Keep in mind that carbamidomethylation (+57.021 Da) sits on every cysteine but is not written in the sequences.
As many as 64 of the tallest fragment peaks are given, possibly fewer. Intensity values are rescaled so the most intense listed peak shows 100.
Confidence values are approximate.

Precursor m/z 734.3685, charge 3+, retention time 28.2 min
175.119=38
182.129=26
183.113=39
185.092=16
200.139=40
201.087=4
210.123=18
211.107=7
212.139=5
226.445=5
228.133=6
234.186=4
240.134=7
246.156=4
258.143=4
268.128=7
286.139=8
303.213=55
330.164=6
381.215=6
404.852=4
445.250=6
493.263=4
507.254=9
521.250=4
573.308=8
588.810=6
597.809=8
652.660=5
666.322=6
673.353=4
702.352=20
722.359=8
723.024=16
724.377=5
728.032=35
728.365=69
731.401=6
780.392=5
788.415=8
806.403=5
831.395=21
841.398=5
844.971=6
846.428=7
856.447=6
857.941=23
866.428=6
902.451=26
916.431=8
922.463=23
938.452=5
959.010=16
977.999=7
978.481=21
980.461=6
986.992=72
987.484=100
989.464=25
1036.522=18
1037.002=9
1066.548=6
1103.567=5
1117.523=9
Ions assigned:
175.119: y1 +R
246.156: y2 +A
445.250: y4 +AQ
573.308: y5 +Q
702.352: y6 +E
831.395: y7 +E
989.464: y9 +SA
1117.523: y10 +Q
857.941: y15^2
922.463: y16^2 +E
986.992: y17^2 +E
1036.522: y18^2 +V
228.133: b2 +QV
978.481: y17-NH3^2
210.123: b2-H2O
211.107: b2-NH3
938.452: b8-NH3
1066.548: b9-NH3
597.809: b10-NH3^2
200.139: a2
728.032: p-H2O^3
728.365: p-NH3^3
201.087: internal EA
Shortlist:
  QVEEAERLKQSAEEQAQAR isolated at M+1 (prob. 90%)
Modifications: none
Molecular formula: C89H150N30O35
Monoisotopic mass: 2199.0880 Da
Intensity explained: 50%
Cleavages seen: 12 of 18
Source protein: Plectin (PLEC, Q15149)
Protein's organism: Homo sapiens
Stretches of unproven order: A5-K9, S11-A12, A16-Q17

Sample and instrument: Taxonomy: Homo sapiens. The peptides result from digestion with trypsin. Fragmentation: HCD.